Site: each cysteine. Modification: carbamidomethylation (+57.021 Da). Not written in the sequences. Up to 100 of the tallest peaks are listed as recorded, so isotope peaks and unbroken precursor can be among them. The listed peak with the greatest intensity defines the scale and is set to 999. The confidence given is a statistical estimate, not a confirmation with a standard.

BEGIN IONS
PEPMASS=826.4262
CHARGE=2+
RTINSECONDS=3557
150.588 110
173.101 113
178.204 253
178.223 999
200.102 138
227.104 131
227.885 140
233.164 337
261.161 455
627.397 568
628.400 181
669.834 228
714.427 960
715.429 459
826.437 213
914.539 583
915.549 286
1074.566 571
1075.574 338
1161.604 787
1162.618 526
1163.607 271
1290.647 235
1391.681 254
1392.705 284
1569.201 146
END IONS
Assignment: LFTESCSISPK[GG]LR
Confidence in the match: confident, 99%
Mods: a diglycine remnant of ubiquitin on K11; Theoretical neutral mass: 1650.8399 Da; Cleavages seen: 7 of 12; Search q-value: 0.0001; Protein's organism: Homo sapiens; Observed mass: 1650.838 Da
Fragment annotation: a2 = 233.164; b2 = 261.161; y4 = 627.397; y4 13C = 628.400; y5 = 714.427; y5 13C = 715.429; y7 = 914.539; y7 13C = 915.549; y8 = 1074.566; y8 13C = 1075.574; y9 = 1161.604; y10 = 1290.647; y11 = 1391.681

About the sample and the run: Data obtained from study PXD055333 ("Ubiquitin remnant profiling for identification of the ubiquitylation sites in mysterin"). Organism(s): Homo sapiens. Sample conditions: strain: HEK293T; material: cells; genotype: mysterin RING finger mutant (H4014N) overexpression; extract: K-ε-GG ubiquitin remnant peptide enrichment. Digested with trypsin. These are HCD spectra acquired on Orbitrap Fusion Lumos.